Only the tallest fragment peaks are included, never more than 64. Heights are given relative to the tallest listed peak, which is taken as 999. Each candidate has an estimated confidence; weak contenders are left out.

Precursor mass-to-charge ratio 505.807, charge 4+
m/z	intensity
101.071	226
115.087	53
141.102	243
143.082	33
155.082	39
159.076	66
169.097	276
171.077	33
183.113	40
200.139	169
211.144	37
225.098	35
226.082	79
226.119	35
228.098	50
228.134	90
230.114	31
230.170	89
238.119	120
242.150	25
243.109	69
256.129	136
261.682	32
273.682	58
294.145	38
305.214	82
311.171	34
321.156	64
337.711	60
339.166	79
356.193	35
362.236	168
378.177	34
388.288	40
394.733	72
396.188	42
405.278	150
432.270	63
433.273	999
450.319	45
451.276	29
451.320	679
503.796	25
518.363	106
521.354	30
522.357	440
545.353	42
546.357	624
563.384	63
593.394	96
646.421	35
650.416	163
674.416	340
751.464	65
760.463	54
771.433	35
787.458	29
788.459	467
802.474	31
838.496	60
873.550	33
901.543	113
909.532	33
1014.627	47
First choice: (tmtpro)-GALQNIIPASTGAAK(tmtpro) (firm, 99%)
Monoisotopic mass: 2019.1974 Da | Bond coverage: 14 of 14 | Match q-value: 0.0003 | Protein's organism: Homo sapiens | Observed mass: 2019.199 Da | Order taken from the database: none
Annotation: 451.320 -> y1; 522.357 -> y2; 261.682 -> y2++; 593.394 -> y3; 650.416 -> y4; 751.464 -> y5; 838.496 -> y6; 909.532 -> y7; 503.796 -> y8++; 362.236 -> b1; 433.273 -> b2; 546.357 -> b3; 674.416 -> b4; 788.459 -> b5; 901.543 -> b6; 1014.627 -> b7; 771.433 -> b5-NH3; 405.278 -> a2; 518.363 -> a3; 646.421 -> a4; 760.463 -> a5; 873.550 -> a6; 115.087 -> int. AA-CO; 141.102 -> int. PA-CO; 143.082 -> int. AA; 159.076 -> int. AS; 169.097 -> int. PA; 200.139 -> int. NI-CO; 211.144 -> int. IP; 228.134 -> int. NI; 230.114 -> int. TGA; 238.119 -> int. PAS-H2O; 242.150 -> int. LQ; 243.109 -> int. QN; 256.129 -> int. PAS; 356.193 -> int. LQN; 101.071 -> immonium Q; 305.214 -> intact tag

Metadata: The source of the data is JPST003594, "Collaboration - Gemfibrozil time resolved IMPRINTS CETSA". Derived from Homo sapiens. Experimental condition: strain: PC3; fraction: 18. The sample was digested using trypsin. Instrument: Q Exactive (fragmentation by HCD).